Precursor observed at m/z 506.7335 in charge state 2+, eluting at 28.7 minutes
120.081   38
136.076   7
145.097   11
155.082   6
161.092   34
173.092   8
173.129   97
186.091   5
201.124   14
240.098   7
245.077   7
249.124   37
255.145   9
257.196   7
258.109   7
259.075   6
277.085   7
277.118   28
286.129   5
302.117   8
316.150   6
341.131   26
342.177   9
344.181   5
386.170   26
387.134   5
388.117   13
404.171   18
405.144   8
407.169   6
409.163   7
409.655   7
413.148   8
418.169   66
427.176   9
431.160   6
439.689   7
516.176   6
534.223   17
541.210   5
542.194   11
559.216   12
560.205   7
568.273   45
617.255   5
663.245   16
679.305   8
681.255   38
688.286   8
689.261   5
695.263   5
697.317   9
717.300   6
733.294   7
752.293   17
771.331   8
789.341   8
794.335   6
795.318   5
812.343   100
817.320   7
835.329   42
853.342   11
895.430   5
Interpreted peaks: {"y2": 255.145, "y3": 342.177, "y5": 568.273, "y6": 697.317, "y7": 812.343, "b2": 201.124, "b3": 316.150, "y6-H2O": 679.305, "y7-H2O": 794.335, "a2": 173.129}
Leading candidate: TVDEPESHV [very high, 99%]
Elemental formula: C42H65N11O18
Mass error: +1.5 ppm
Explained intensity: 30%
Bonds covered: 5 of 8
Protein: Sorting nexin-7 (SNX7, Q9UNH6)
Taxon: Homo sapiens
Neutral mass: 1011.452 Da
Probable co-eluting peptide: FEQEM[+15.9949]ATAA [z=2] - y2 161.092, b2 277.118, b4 534.223, b5 681.255, b6 752.293, b7 853.342

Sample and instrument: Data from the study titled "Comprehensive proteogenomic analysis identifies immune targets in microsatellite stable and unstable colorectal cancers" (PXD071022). Source organism: Homo sapiens. Experimental condition: material: primary tumor tissue (large intestine); clinical group: colorectal adenocarcinoma; extract: HLA class I peptides (W6/32 immunoprecipitation). Keep in mind that nobody digested this sample with a protease before measuring it. Instrument of acquisition: Orbitrap Ascend.